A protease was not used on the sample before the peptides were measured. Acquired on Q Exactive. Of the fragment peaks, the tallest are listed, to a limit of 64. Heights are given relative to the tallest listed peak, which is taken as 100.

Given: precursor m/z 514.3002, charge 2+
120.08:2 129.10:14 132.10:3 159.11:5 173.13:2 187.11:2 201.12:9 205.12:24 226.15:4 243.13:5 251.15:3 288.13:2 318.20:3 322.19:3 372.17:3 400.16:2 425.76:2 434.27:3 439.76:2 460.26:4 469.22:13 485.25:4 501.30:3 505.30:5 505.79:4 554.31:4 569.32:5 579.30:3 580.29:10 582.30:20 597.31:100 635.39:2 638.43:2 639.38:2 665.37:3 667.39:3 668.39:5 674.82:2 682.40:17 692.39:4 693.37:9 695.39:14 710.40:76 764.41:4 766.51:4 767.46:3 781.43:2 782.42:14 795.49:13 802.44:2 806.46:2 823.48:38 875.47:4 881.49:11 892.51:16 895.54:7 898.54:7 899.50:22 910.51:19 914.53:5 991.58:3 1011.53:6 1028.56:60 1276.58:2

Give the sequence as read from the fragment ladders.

The precursor sits at m/z 514.3002 with charge 2+, so the neutral mass is 1026.586 Da.

From the C-terminus, the y series, with water plus one proton (19.018) as its origin:
y2 205.12: +186.10 = maybe S + V; order not shown
y3 318.20: +113.08 = L/I
y? 639.38: +321.18 = a gap that this step does not resolve
y? 802.44: +163.06 = Y
y? 899.50: +97.06 = P
Remainder from the last y ion to MH+: 128.09 = K

Take a proton (1.007) as the start and read the b series from the N-terminus:
b2 226.15: +225.14 = maybe K + P; order not shown
b4 460.26: +234.11 = maybe A + Y, or F + S, or H + P; order not shown
b5 597.31: +137.05 = H
b6 710.40: +113.09 = L/I
b7 823.48: +113.08 = L/I
b8 910.51: +87.03 = S
How far from the last b ion to MH+ minus water? 99.07 = V

Across the two ladders, b 460.26 to the complement of y 639.38: 71.04 = A

Spectrum assigned to KPYAHILSV (calc. 1026.586 Da). These steps cannot tell L from I.

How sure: 99%
Marked peaks:
173.13 → internal LS-CO
187.11 → y2-H2O
201.12 → internal LS
205.12 → y2
226.15 → b2
251.15 → internal HI
318.20 → y3
322.19 → internal AHI
372.17 → internal YAH
460.26 → b4
469.22 → internal PYAH
485.25 → internal YAHI
505.79 → parent-NH3^2
579.30 → b5-H2O
580.29 → b5-NH3
582.30 → internal PYAHI
597.31 → b5
639.38 → y6
682.40 → a6
692.39 → b6-H2O
693.37 → b6-NH3
695.39 → internal PYAHIL
710.40 → b6
795.49 → a7
802.44 → y7
806.46 → b7-NH3
823.48 → b7
881.49 → y8-H2O
892.51 → b8-H2O
899.50 → y8
910.51 → b8